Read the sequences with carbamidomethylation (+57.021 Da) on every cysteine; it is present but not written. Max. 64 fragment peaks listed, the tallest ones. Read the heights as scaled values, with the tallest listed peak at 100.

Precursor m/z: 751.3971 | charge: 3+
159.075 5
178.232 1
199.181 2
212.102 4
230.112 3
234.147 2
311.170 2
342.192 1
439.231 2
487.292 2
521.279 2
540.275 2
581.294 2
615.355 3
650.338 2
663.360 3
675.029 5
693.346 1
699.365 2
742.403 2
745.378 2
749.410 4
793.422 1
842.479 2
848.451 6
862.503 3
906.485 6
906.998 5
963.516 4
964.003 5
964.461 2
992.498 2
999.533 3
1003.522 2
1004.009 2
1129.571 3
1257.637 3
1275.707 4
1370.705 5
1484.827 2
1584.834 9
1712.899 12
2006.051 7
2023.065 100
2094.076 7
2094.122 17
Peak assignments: y(18) (2023.065) | y(19) (2094.122) | y(15) (1712.899) | y(14) (1584.834) | y(18)-NH3 (2006.051) | y(16)²⁺ (906.485) | y(15)-NH3²⁺ (848.451) | y(18)³⁺ (675.029) | b(2) (159.075) | y(12) (1370.705) | y(17)²⁺ (963.516) | b(3)-H2O (212.102) | y(7) (749.410) | y(11) (1257.637) | b(3) (230.112) | y(9) (999.533) | y(8) (862.503) | y(18)-NH3²⁺ (1003.522) | y(6) (650.338) | y(13)²⁺ (742.403) | internal PNV (311.170) | y(2) (234.147) | internal PNVQ (439.231) | b(6) (540.275) | b(15)-NH3²⁺ (793.422)
What it could be:
1) SAAPNVQTIIEEHIVESSISK 99%
PTMs: none
Monoisotopic mass: 2251.1696 Da
Intensity explained: 79%
Bond coverage: 14 of 20
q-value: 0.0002
Source protein: Klaroid protein (koi, A0A0B4KEE4)
Residues: 46-66
Species: Drosophila melanogaster
Neutral mass: 2251.169 Da
Stretches of unproven order: S1-A2, E16-I19, S20-K21

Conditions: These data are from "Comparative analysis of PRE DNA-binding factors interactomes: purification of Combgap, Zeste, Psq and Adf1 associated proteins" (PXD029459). Sample source (organism): Drosophila melanogaster. Recorded for this sample: strain: S2 cells; material: nuclear extract; extract: immunoprecipitation eluate. Digested with trypsin. Acquisition instrument: Orbitrap Fusion Lumos.